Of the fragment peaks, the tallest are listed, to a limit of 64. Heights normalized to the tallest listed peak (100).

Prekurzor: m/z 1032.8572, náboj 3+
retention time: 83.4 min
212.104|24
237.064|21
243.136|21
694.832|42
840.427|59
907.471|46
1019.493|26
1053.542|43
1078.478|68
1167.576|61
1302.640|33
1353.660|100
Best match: NAAHLVNQDDPNVLEIWNNVFIQYNR
Chance of being right: 0.60
Alternative assignments: anything else (confidence 0.40)
Measured neutral mass: 3095.550 Da
Ions assigned:
694.832 → b(13)^2+
840.427 → y(6)
1053.542 → y(8)
1078.478 → b(10)
1167.576 → y(9)
1353.660 → y(10)

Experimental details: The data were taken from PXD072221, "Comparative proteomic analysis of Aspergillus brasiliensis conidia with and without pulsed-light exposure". Sample organism: Aspergillus brasiliensis CBS 101740. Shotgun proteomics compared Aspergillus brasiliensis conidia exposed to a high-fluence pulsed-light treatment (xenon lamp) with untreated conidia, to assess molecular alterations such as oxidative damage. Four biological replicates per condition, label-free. Recorded for this sample: strain: CBS 101740; material: conidia; treatment: pulsed light; dose: 1.24 J/cm2. Proteolysis: trypsin. The instrument in this experiment was Q Exactive HF.